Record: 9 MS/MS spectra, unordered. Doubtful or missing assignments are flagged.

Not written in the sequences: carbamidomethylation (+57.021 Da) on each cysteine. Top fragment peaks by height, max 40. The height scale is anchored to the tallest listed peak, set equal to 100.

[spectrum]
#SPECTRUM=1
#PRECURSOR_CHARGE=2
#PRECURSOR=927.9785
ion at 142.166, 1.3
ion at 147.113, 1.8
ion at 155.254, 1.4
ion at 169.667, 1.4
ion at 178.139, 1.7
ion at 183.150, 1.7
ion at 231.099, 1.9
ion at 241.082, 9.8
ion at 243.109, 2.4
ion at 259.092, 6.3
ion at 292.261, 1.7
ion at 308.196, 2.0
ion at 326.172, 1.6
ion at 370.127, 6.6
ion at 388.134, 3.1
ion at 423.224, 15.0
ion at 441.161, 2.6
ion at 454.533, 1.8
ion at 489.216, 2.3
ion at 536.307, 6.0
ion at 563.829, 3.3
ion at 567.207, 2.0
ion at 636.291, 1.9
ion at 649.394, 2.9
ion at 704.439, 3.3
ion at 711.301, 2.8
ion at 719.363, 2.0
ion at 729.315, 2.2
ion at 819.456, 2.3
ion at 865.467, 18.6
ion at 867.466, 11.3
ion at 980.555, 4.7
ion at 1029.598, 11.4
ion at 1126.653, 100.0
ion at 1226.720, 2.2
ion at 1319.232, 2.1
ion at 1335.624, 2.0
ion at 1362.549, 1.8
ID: EEEAGNVPPIDILW[Dioxidation]IK - 0.35
Measured neutral mass: 1853.942 Da
Fragment assignments: y9 = 1126.653 | internal-PPID = 423.224 | y8 = 1029.598 | b2-H2O = 241.082 | b3-H2O = 370.127 | b2 = 259.092 | internal-PPIDI = 536.307 | y9^2 = 563.829 | y5 = 704.439 | b3 = 388.134 | internal-PPIDIL = 649.394 | b7-H2O = 711.301 | b4-H2O = 441.161 | internal-AGN = 243.109 | y6 = 819.456 | b7 = 729.315 | internal-PPI = 308.196 | a2 = 231.099 | y1 = 147.113 | internal-PID = 326.172

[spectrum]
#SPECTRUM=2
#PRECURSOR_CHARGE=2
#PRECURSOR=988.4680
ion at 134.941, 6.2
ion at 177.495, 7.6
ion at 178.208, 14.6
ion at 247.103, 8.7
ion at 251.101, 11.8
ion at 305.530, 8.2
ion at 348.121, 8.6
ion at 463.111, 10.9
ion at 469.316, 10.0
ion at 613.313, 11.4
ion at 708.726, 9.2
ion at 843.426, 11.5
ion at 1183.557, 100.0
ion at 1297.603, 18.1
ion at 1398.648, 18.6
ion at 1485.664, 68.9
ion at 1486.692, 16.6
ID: VLNYSTNPNEMVQFYR picked at isotope +1 - 0.60; alternatively VLDYSTNPNEMVQFYR - 0.30
More than one sequence is compatible with the scan.
Measured neutral mass: 1974.921 Da (M+1 peak)
Fragment assignments for the leading candidate: y9 = 1183.557 | y12 = 1485.664 | y11 = 1398.648 | y10 = 1297.603 | internal-YS = 251.101 | y6 = 843.426 | y4 = 613.313

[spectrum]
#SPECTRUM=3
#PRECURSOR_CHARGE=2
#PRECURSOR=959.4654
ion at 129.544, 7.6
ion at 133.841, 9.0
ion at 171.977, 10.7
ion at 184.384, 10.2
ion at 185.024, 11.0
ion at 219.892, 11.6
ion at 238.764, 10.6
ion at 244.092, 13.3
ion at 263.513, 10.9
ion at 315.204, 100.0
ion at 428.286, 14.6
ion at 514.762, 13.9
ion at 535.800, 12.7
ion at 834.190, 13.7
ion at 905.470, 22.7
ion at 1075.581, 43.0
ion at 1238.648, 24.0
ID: TTGGESFYGLYN[Deamidated]QALPAK - 0.80; alternatively TTGGESFYGLYNQ[Deamidated]ALPAK - 0.10
The peaks do not settle the modification site.
Measured neutral mass: 1916.916 Da
Fragment assignments for the leading candidate: y3 = 315.204 | y10 = 1075.581 | y11 = 1238.648 | y8 = 905.470 | y4 = 428.286 | internal-N[Deamidated]Q = 244.092

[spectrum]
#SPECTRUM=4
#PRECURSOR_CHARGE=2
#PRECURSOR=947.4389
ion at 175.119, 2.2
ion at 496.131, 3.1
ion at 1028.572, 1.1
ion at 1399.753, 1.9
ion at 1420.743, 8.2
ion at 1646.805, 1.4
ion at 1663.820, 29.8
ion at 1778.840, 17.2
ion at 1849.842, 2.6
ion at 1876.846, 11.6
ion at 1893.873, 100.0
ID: DDGADIQENLAHITGFR with a sodium ion in place of a proton (+21.982 Da); the site is not settled - 0.40
Measured neutral mass: 1892.863 Da
Fragment assignments: parent = 1893.873 | y15 = 1663.820 | y16 = 1778.840 | b5 = 496.131 | y1 = 175.119 | y15-NH3 = 1646.805 | y9 = 1028.572

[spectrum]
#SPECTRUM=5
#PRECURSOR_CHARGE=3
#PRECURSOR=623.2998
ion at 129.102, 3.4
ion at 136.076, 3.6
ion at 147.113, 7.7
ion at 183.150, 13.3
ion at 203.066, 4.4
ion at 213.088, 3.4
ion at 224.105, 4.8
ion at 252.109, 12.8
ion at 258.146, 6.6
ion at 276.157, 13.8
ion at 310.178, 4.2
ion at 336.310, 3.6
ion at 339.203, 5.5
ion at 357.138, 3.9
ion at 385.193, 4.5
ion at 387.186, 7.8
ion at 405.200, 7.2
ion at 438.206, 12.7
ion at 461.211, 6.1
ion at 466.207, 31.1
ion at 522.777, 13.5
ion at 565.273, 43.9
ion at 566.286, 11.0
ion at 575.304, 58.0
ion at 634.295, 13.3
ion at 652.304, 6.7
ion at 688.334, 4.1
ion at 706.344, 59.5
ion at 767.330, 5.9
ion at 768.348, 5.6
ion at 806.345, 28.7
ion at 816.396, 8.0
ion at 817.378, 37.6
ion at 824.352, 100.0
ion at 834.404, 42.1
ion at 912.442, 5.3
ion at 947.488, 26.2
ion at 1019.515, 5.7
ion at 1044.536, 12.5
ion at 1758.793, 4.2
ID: HNVDVSN[Deamidated]GPLQMGLEEK - 0.99
Mass error: -0.3 ppm; Intensity explained: 87%; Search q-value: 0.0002; Measured neutral mass: 1866.878 Da
Fragment assignments: b8 = 824.352 | y6 = 706.344 | y5 = 575.304 | b5 = 565.273 | y7 = 834.404 | y7-NH3 = 817.378 | b4 = 466.207 | b8-H2O = 806.345 | y8 = 947.488 | y2 = 276.157 | y9^2 = 522.777 | b6-H2O = 634.295 | b2 = 252.109 | y9 = 1044.536 | y7-H2O = 816.396 | y3-H2O = 387.186 | y1 = 147.113 | y3 = 405.200 | b6 = 652.304 | y2-H2O = 258.146 | b9^2 = 461.211 | b7 = 767.330 | internal-PLQ = 339.203 | internal-SN[Deamidated] = 203.066 | y6-H2O = 688.334 | internal-SN[Deamidated]GP = 357.138 | y1-H2O = 129.102

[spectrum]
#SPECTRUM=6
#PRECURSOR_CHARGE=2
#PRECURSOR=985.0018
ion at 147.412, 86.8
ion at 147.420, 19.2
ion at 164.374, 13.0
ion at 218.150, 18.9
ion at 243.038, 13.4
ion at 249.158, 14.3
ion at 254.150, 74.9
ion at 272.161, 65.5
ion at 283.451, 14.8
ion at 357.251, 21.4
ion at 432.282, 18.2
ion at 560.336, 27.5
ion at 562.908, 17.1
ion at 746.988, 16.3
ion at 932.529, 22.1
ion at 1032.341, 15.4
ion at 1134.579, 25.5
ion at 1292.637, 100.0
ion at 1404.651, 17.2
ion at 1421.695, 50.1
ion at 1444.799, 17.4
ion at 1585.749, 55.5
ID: IGTIYEGTSN[Deamidated]MQLQTIAK - 0.85
Mass error: +0.8 ppm; Intensity explained: 56%; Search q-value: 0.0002; Measured neutral mass: 1967.989 Da
Fragment assignments: y12 = 1292.637 | b3-H2O = 254.150 | b3 = 272.161 | y13 = 1421.695 | y5 = 560.336 | y10 = 1134.579 | y8 = 932.529 | y2 = 218.150 | y4 = 432.282

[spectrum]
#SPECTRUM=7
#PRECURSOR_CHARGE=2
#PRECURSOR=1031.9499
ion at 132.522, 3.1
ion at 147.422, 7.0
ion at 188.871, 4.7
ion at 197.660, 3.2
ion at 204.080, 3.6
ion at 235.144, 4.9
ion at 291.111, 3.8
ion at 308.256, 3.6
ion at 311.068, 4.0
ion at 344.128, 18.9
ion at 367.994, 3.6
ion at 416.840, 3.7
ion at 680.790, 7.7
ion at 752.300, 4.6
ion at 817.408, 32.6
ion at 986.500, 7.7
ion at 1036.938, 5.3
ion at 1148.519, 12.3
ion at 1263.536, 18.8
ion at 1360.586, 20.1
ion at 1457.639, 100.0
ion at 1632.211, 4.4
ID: VYPMDPPN[Deamidated]DTDPDDTITR - 0.90
Mass error: +0.7 ppm; Intensity explained: 78%; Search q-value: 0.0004; Measured neutral mass: 2061.885 Da
Fragment assignments: y13 = 1457.639 | y7 = 817.408 | y12 = 1360.586 | internal-PMD = 344.128 | y11 = 1263.536 | y10 = 1148.519 | y12^2 = 680.790 | a2 = 235.144

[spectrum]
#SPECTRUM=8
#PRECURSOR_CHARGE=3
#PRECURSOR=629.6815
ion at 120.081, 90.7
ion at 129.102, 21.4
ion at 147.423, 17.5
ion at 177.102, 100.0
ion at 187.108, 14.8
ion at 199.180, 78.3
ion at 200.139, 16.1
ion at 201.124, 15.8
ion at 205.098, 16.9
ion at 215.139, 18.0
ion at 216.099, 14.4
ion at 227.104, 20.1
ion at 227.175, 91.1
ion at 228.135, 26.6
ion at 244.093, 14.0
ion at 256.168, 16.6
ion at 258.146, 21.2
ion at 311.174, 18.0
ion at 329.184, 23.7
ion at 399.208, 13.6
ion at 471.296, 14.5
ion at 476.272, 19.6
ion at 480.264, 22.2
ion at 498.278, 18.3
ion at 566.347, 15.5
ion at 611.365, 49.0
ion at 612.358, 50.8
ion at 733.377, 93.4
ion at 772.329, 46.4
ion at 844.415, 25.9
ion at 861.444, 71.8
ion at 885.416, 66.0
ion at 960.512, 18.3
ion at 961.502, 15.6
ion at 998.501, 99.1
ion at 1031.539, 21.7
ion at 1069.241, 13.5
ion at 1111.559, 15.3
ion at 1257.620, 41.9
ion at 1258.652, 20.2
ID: LLLAAFPEAVQQETVEK picked at isotope +1 - 0.90
Intensity explained: 50%; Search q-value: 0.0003; Measured neutral mass: 1886.023 Da (M+1 peak)
Fragment assignments: y6 = 733.377 | b2 = 227.175 | immonium F = 120.081 | a2 = 199.180 | y7 = 861.444 | y11 = 1257.620 | internal-VQ = 228.135 | y7-NH3 = 844.415 | y9 = 1031.539 | y1-H2O = 129.102 | y2-H2O = 258.146 | internal-PE = 227.104 | y4 = 476.272 | y8 = 960.512 | internal-LAA = 256.168 | internal-VQ-CO = 200.139 | internal-TV = 201.124

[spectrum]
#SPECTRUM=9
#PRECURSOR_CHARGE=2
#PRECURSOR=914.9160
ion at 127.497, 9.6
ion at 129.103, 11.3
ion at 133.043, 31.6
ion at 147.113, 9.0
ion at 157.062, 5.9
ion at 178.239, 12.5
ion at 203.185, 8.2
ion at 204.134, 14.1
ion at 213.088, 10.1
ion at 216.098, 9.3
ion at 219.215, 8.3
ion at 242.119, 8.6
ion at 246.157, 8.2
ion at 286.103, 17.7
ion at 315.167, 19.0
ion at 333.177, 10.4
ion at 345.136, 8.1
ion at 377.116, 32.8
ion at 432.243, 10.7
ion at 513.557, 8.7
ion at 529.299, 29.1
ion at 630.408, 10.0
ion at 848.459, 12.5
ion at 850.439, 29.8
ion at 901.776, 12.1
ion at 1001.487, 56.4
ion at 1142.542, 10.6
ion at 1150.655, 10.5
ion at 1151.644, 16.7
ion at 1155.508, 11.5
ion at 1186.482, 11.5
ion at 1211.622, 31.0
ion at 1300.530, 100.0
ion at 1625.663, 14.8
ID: SDENIQDLTFDPVEGK + a sodium ion in place of a proton (+21.982 Da) (site open) - 0.40
Measured neutral mass: 1827.817 Da
Fragment assignments: b11 = 1300.530 | y5 = 529.299 | y3-H2O = 315.167 | y2 = 204.134 | y1-H2O = 129.103 | y4 = 432.243 | y10 = 1142.542 | y3 = 333.177 | y1 = 147.113

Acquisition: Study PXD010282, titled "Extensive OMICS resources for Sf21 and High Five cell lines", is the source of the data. Species in the dataset: Spodoptera frugiperda and Trichoplusia ni. Digestion was done with trypsin. Fragment m/z values are singly charged equivalents where a charge could be assigned, and as recorded otherwise.